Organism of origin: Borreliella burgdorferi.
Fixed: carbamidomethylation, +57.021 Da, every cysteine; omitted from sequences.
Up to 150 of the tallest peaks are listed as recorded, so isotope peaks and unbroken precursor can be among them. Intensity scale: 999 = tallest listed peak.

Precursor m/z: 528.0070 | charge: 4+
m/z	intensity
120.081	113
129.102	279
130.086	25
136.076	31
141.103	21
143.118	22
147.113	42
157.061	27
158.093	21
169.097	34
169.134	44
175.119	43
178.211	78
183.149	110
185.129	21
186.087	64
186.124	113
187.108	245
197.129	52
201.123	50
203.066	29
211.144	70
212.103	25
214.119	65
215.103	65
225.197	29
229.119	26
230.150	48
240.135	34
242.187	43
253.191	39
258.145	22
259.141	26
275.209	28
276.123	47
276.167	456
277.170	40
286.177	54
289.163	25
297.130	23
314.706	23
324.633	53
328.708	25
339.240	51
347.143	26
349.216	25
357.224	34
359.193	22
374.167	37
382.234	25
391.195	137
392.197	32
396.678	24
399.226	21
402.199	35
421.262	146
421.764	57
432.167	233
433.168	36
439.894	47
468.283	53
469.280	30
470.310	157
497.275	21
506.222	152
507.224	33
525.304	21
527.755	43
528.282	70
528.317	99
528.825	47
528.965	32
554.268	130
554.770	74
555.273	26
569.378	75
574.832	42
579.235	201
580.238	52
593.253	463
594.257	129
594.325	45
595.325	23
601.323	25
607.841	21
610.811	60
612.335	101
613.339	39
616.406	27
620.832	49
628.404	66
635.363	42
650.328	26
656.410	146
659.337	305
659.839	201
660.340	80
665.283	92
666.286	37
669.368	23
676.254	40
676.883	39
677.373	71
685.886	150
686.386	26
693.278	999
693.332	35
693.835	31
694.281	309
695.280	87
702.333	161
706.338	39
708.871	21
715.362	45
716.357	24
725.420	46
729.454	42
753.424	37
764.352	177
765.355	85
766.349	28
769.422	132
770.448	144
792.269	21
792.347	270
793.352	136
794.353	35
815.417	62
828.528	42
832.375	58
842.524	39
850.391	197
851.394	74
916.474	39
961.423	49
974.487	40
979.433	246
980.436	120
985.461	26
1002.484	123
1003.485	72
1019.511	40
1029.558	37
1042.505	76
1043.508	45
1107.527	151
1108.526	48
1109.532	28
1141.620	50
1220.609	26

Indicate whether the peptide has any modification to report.
No, none.

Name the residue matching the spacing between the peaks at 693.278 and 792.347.
The spacing comes out at 99.069. That corresponds to valine (V), residue mass 99.068.

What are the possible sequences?
RCDFNVPLKEGSISDDTR
Match confidence: very strong
Also possible: none

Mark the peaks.
- 175.119: y1
- 276.167: y2
- 391.195: y3
- 506.222: y4
- 593.253: y5
- 297.130: y5++
- 706.338: y6
- 850.391: y8
- 979.433: y9
- 1107.527: y10
- 554.268: y10++
- 1220.609: y11
- 610.811: y11++
- 659.337: y12++
- 439.894: y12+++
- 708.871: y13++
- 432.167: b3
- 579.235: b4
- 693.278: b5
- 347.143: b5++
- 792.347: b6
- 396.678: b6++
- 1002.484: b8
- 158.093: y1-NH3
- 259.141: y2-NH3
- 374.167: y3-NH3
- 832.375: y8-H2O
- 961.423: y9-H2O
- 676.254: b5-NH3
- 985.461: b8-NH3
- 693.332: b12-H2O++
- 665.283: a5
- 764.352: a6
- 974.487: a8
- 169.134: int. VP-CO
- 183.149: int. PL-CO
- 186.124: int. NV-CO
- 197.129: int. VP
- 201.123: int. SI
- 203.066: int. SD
- 211.144: int. PL
- 214.119: int. NV
- 230.150: int. KE-CO
- 240.135: int. KE-H2O
- 242.187: int. LK
- 258.145: int. KE
- 339.240: int. PLK
- 402.199: int. KEGS
- 468.283: int. PLKE
- 525.304: int. PLKEG
- 612.335: int. PLKEGS
- 120.081: imm F
- 277.170: y2 isotope
- 392.197: y3 isotope
- 433.168: b3 isotope
- 469.280: int. PLKE isotope
- 507.224: y4 isotope
- 554.770: y10++ isotope
- 555.273: y10++ 2nd isotope
- 580.238: b4 isotope
- 594.257: y5 isotope
- 613.339: int. PLKEGS isotope
- 659.839: y12++ isotope
- 660.340: y12++ 2nd isotope
- 666.286: a5 isotope
- 693.835: b12-H2O++ isotope
- 694.281: b5 isotope
- 695.280: b5 2nd isotope
- 765.355: a6 isotope
- 766.349: a6 2nd isotope
- 793.352: b6 isotope
- 794.353: b6 2nd isotope
- 851.394: y8 isotope
- 980.436: y9 isotope
- 1003.485: b8 isotope
- 1108.526: y10 isotope
- 1109.532: y10 2nd isotope